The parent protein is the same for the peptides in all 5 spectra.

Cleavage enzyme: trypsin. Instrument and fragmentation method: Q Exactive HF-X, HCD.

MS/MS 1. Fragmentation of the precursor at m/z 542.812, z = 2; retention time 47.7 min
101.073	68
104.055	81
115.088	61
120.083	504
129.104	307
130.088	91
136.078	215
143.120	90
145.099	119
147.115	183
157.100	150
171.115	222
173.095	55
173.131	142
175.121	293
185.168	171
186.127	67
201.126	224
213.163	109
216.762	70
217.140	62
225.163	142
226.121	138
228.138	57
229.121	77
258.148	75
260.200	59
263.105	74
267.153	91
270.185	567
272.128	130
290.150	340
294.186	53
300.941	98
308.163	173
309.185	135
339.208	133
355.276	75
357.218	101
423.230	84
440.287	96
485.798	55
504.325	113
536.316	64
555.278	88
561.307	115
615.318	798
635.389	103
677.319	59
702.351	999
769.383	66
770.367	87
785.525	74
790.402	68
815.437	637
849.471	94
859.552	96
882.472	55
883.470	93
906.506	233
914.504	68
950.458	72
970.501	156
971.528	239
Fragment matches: 175.121 y1 +R, 290.150 y2 +D, 615.318 y5 +PID, 308.163 y5++, 702.351 y6 +S, 815.437 y7 +L, 914.504 y8 +V, 971.528 y9 +G, 171.115 b2 +LG, 270.185 b3 +V, 143.120 a2, 129.104 int GV-CO, 157.100 int GV, 173.131 int LS-CO, 185.168 int VL-CO, 201.126 int LS, 213.163 int VL, 229.121 int ID, 357.218 int GVLS
Proposed peptides: {"LGVLSPIDDR": "99%"}

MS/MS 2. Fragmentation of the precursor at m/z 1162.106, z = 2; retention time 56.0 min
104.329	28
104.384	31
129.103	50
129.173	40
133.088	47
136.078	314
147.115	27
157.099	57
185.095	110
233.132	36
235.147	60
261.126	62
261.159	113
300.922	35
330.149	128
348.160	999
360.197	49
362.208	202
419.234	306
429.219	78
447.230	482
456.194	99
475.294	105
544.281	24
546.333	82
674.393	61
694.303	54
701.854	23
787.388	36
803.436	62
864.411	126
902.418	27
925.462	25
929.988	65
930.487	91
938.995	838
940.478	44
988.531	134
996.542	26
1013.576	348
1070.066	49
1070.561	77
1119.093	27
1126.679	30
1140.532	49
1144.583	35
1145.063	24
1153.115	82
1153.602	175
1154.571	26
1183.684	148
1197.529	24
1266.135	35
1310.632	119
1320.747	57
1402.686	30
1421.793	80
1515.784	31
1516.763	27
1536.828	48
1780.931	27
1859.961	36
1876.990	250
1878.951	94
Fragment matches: 147.115 y1 +K, 261.159 y2 +N, 362.208 y3 +T, 475.294 y4 +L, 546.333 y5 +A, 674.393 y6 +Q, 803.436 y7 +E, 1013.576 y9 +PI, 1183.684 y11 +GL, 1320.747 y12 +H, 1421.793 y13 +T, 1536.828 y14 +D, 1876.990 y17 +PGW, 938.995 y17++, 988.531 y18++ +V, 1070.066 y19++ +Y, 185.095 b2 +SP, 348.160 b3 +Y, 447.230 b4 +V, 544.281 b5 +P, 787.388 b7 +GW, 902.418 b8 +D, 1140.532 b10 +TH, 1310.632 b12 +GL, 129.103 y1-H2O, 996.542 y9-NH3, 1859.961 y17-NH3, 929.988 y17-H2O++, 930.487 y17-NH3++, 330.149 b3-H2O, 429.219 b4-H2O, 157.099 a2, 419.234 a4, 1153.602 precursor-NH3++, 233.132 int PY-CO, 261.126 int PY, 360.197 int PYV, 456.194 int PGWD, 694.303 int PGWDTH, 136.078 imm(Y), 1070.561 y19++ M+1
Proposed peptides: {"SPYVPGWDTHGLPIEQALTNK": "99%"}

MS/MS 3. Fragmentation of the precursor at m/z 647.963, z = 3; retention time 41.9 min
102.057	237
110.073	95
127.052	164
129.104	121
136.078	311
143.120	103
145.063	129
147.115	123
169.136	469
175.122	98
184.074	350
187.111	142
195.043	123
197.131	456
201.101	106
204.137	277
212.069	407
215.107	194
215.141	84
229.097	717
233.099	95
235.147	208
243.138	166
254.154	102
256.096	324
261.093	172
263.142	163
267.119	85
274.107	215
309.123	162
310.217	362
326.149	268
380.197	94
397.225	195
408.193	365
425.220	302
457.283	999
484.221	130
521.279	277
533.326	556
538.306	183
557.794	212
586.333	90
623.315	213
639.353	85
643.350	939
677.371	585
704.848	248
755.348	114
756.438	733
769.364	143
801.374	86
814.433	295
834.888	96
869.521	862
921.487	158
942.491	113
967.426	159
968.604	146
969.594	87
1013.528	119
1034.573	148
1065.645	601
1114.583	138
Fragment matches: 175.122 y1 +R, 677.371 y5, 814.433 y6 +H, 942.491 y7 +Q, 1013.528 y8 +A, 1114.583 y9 +T, 557.794 y9++, 623.315 y10++ +M, 704.848 y11++ +Y, 769.364 y12++ +E, 834.888 y13++ +M, 145.063 b2 +GS, 274.107 b3 +E, 127.052 b2-H2O, 256.096 b3-H2O, 102.057 imm(E), 110.073 imm(H), 136.078 imm(Y)
Proposed peptides: {"GSEMEYMTAQHPLYER": "99%"}
Probable co-eluting peptide: NNPVLIGEPGVGK, 2+, precursor 647.37. Ions: 147.115 y1, 204.137 y2, 229.097 b2, 326.149 b3, 425.220 b4, 457.283 y5, 538.306 b5, 643.350 y7, 756.438 y8, 869.521 y9, 1065.645 y11

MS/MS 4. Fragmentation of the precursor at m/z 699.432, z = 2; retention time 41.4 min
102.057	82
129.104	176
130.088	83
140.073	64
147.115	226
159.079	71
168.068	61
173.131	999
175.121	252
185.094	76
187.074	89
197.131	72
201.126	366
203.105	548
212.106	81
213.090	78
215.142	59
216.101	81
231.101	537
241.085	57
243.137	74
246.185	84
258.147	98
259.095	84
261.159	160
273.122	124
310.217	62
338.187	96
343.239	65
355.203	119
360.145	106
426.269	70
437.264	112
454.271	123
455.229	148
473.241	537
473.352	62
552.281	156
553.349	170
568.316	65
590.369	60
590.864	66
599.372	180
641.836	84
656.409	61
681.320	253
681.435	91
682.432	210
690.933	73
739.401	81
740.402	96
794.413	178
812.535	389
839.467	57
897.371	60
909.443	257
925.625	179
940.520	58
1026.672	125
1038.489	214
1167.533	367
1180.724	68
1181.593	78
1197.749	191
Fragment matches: 147.115 y1 +K, 246.185 y2 +V, 473.352 y4 +KV, 812.535 y7 +LPE, 925.625 y8 +I, 1026.672 y9 +T, 599.372 y11++ +GN, 201.126 b2 +SI, 258.147 b3 +G, 473.241 b5 +NT, 129.104 y1-H2O, 130.088 y1-NH3, 681.435 y6-H2O, 590.369 y11-H2O++, 590.864 y11-NH3++, 455.229 b5-H2O, 568.316 b6-H2O, 173.131 a2, 273.122 int GNT, 355.203 int PEK, 454.271 int PEKV, 102.057 imm(E)
Proposed peptides: {"SIGNTILPEKVVK": "99%"}
Probable co-eluting peptide: TEEEDLEDVYR, 2+, precursor 699.32. Ions: 175.121 y1, 231.101 b2, 338.187 y2, 360.145 b3, 552.281 y4, 794.413 y6, 909.443 y7, 1038.489 y8, 1167.533 y9

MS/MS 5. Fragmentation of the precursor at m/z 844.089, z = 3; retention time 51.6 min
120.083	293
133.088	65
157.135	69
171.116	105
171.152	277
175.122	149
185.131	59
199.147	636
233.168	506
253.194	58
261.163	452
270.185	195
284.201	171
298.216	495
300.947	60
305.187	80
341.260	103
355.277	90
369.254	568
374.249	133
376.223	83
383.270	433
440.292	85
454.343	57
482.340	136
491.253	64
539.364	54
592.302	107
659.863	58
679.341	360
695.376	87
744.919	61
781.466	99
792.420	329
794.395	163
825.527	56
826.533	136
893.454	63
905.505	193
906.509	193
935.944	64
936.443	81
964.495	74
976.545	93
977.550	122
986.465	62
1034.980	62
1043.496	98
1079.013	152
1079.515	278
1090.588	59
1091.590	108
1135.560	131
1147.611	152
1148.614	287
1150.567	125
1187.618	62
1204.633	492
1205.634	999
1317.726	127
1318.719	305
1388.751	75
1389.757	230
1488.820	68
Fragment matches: 175.122 y1 +R, 794.395 y6, 893.454 y7 +V, 964.495 y8 +A, 1079.515 y9 +D, 1150.567 y10 +A, 935.944 y16++, 986.465 y17++ +T, 1043.496 y18++ +N, 1079.013 y19++ +A, 1135.560 y20++ +L, 261.163 b2 +FL, 374.249 b3 +L, 1034.980 y18-NH3++, 233.168 a2, 120.083 imm(F), 936.443 y16++ M+1
Proposed peptides: {"FLLANTSDFDQKADAVDYNNLR": "99%"}
Probable co-eluting peptide: VVVALGGNAILSTDASAK, 2+, precursor 843.49. Ions: 199.147 b2, 298.216 b3, 305.187 y3, 369.254 b4, 376.223 y4, 482.340 b5, 491.253 y5, 539.364 b6, 592.302 y6, 781.466 b9, 792.420 y8, 905.505 y9, 976.545 y10, 1090.588 y11, 1147.611 y12, 1204.633 y13, 1317.726 y14, 1388.751 y15

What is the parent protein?
Isoleucine--tRNA ligase (ileS, A0AAW8R899, Carnobacterium divergens).

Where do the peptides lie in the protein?
SPYVPGWDTHGLPIEQALTNK (88-108), GSEMEYMTAQHPLYER (288-303), LGVLSPIDDR (341-350), SIGNTILPEKVVK (597-609), FLLANTSDFDQKADAVDYNNLR (652-673).

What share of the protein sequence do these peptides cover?
Residue count: 82 covered of 928 total (9%).